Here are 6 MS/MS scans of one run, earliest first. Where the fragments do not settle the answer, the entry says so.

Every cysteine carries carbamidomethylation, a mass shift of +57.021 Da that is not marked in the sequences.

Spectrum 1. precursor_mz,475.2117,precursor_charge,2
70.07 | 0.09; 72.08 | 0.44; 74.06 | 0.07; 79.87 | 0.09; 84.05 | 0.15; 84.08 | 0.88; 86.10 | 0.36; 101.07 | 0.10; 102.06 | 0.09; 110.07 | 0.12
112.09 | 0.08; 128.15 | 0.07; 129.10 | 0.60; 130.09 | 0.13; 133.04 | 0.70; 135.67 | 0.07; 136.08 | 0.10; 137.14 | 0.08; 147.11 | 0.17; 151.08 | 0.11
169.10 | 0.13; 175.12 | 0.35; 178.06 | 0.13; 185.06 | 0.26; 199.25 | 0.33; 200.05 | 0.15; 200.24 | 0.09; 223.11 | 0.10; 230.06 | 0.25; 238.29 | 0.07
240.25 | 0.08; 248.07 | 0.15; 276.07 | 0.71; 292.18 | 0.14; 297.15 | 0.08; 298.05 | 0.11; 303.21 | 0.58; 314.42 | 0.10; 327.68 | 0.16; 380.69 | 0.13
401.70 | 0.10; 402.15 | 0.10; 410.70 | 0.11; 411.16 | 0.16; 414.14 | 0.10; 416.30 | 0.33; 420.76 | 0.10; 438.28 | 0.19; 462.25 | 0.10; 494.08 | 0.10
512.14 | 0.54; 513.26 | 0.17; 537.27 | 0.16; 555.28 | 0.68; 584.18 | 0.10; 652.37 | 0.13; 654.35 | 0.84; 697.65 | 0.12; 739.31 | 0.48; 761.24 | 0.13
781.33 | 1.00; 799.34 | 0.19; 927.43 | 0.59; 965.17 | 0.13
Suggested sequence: none found

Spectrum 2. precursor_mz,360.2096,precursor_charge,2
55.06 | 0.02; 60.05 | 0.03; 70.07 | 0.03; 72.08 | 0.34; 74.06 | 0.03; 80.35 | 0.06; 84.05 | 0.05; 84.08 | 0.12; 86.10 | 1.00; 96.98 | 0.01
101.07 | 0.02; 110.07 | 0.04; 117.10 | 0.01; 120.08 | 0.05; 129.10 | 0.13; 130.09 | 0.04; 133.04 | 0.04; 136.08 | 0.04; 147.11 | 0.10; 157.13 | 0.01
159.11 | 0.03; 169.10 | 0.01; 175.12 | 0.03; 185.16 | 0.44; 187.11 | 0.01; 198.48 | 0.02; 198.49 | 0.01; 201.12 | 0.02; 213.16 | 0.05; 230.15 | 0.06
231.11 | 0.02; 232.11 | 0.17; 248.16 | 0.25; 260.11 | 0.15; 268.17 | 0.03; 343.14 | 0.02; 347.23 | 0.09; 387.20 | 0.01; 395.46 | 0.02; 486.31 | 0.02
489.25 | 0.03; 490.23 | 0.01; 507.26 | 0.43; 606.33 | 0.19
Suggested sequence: IVMTGAK
Posterior probability: 50%
Other possibilities: none of these 50%
Assignments: 72.08 = immonium V | 74.06 = immonium T | 84.08 = immonium K-NH3 | 86.10 = immonium L/I | 129.10 = y1-H2O | 130.09 = y1-NH3 | 147.11 = y1 | 185.16 = a2 | 201.12 = y2-NH3 | 213.16 = b2 | 489.25 = y5-H2O | 490.23 = y5-NH3 | 507.26 = y5 | 606.33 = y6

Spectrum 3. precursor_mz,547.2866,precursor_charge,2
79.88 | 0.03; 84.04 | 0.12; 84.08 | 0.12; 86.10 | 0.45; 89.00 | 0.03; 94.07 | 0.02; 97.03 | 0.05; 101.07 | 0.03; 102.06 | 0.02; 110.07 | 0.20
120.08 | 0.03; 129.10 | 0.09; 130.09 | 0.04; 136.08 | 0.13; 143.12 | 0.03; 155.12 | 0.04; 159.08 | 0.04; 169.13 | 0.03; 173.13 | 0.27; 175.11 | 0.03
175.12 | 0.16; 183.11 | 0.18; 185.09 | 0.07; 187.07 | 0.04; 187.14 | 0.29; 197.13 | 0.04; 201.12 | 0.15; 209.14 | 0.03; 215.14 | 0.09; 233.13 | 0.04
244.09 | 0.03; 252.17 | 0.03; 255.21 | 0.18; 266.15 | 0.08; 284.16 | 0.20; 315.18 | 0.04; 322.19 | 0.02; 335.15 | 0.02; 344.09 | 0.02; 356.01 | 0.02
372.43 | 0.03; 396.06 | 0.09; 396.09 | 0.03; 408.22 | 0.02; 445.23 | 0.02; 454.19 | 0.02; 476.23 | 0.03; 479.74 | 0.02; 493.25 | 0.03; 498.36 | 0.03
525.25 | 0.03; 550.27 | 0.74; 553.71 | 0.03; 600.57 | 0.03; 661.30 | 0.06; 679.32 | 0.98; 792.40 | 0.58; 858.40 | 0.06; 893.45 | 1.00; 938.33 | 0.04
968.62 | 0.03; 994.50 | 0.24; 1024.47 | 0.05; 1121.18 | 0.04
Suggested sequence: no confident match

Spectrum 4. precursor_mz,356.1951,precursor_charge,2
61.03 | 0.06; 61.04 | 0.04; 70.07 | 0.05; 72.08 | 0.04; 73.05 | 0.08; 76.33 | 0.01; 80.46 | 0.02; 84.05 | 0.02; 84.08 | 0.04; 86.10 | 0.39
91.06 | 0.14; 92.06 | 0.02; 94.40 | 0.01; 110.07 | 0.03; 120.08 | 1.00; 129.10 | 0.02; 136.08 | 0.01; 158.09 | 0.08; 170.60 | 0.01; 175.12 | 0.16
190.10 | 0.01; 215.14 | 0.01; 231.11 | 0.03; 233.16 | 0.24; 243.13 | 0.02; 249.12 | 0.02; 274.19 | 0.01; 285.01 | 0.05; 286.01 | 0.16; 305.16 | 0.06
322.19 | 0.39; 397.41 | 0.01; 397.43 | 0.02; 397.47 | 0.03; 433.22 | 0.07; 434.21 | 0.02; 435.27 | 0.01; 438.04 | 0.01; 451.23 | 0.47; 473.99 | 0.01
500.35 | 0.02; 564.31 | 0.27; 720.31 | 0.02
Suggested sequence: no confident match

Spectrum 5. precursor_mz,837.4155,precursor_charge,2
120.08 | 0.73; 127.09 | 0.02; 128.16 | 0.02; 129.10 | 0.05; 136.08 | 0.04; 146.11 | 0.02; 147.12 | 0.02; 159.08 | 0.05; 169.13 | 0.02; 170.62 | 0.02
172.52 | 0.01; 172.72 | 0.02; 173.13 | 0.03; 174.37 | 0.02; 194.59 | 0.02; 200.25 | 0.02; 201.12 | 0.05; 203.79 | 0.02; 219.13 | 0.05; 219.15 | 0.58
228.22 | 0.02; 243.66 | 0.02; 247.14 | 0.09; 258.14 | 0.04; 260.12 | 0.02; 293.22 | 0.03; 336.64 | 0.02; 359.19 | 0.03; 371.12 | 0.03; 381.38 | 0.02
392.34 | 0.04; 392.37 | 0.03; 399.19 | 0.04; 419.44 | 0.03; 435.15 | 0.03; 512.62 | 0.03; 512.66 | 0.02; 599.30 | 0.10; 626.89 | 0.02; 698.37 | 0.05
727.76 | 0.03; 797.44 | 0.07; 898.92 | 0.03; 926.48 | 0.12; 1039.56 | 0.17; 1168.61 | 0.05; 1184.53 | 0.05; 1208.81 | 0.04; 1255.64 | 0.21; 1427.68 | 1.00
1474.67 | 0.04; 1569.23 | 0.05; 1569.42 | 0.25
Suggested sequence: not identified

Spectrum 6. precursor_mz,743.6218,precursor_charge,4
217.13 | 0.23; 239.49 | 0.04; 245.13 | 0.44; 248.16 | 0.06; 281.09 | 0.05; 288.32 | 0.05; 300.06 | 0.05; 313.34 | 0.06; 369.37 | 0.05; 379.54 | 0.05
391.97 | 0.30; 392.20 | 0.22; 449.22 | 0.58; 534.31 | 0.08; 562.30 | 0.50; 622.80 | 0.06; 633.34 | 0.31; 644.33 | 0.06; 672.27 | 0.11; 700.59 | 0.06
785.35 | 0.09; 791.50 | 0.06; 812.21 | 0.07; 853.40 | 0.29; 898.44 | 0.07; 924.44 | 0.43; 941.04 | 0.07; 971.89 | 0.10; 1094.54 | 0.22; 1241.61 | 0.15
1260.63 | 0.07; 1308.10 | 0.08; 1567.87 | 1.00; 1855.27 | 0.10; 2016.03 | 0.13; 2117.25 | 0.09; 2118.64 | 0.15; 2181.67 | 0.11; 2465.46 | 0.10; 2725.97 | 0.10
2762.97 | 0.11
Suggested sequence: unknown

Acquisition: organism=Schistosoma mansoni. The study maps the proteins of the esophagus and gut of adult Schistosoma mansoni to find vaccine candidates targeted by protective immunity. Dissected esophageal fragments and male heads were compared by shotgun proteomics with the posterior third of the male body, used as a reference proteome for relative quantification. Recorded for this sample: material: esophageal fragment; time: adult, 45 days after mouse infection. For digestion, trypsin was used.